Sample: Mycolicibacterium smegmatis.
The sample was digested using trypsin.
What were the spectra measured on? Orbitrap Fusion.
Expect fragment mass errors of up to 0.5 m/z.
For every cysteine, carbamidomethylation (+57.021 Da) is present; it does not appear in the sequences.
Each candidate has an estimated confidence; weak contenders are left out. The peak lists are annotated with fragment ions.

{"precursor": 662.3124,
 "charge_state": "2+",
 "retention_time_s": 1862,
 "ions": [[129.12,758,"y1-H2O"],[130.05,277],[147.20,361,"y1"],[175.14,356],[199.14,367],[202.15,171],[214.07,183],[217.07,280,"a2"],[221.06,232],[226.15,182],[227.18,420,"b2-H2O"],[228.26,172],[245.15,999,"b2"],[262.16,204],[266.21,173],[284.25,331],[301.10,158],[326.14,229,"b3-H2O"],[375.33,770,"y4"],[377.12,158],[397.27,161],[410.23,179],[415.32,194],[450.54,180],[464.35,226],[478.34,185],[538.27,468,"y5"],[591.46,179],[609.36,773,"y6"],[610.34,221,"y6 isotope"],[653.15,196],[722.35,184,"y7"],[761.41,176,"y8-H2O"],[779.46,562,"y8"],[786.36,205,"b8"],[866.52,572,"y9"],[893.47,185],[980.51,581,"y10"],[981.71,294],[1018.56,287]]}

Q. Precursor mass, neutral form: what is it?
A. Mass (neutral) 1322.610 Da, computed as (m/z − 1.00728) × 2.

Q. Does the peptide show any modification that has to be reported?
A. No.

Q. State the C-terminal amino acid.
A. Lysine [K].

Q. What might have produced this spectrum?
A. EDVNSGLAYGGNK (prob. 0.99)

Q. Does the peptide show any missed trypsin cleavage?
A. Missed cleavages: none.

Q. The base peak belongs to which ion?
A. The annotation at m/z 245.15 is b2, which stands for the first 2 residues (ED), charge 1+.